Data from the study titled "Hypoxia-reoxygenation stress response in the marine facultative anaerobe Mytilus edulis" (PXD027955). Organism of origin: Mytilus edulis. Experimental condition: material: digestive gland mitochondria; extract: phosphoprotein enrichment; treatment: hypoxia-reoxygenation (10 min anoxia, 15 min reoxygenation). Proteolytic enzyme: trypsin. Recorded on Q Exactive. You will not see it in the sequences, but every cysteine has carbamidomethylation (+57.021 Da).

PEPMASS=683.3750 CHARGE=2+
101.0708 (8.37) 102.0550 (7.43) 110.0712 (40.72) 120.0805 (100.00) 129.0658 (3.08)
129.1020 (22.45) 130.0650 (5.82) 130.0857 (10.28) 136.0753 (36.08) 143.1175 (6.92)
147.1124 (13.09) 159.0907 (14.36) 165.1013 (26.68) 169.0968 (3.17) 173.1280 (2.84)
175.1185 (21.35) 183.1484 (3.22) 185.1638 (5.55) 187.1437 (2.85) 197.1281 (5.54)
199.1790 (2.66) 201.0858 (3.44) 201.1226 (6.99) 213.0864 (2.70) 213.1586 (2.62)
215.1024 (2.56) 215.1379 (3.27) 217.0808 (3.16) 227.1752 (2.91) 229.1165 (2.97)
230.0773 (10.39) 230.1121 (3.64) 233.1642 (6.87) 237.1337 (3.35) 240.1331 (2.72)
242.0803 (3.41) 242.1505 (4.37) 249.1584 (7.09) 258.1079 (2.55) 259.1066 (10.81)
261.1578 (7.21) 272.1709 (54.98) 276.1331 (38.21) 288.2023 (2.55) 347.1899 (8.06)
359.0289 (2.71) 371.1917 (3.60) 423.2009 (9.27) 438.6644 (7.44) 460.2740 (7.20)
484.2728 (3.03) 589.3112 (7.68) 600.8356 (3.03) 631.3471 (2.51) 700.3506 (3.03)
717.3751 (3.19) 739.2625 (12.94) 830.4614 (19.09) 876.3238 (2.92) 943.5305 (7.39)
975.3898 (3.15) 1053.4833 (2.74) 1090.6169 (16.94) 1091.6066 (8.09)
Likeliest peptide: FQFILQEIAEK - 0.99
Formula: C65H100N14O18
Calculated monoisotopic mass: 1364.7340 Da
Bonds covered: 8 of 10
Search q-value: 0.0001
Neutral mass: 1364.735 Da
Peak labels: 101.0708 = immonium Q, 102.0550 = immonium E, 120.0805 = immonium F, 129.1020 = y(1)-18, 130.0857 = y(1)-17, 147.1124 = y(1), 259.1066 = b(2)-17, 276.1331 = b(2), 347.1899 = y(3), 371.1917 = int(LQE), 423.2009 = b(3), 460.2740 = y(4), 484.2728 = int(ILQE), 589.3112 = y(5), 600.8356 = y(10)-18(2+), 700.3506 = y(6)-17, 717.3751 = y(6), 830.4614 = y(7), 943.5305 = y(8), 1090.6169 = y(9)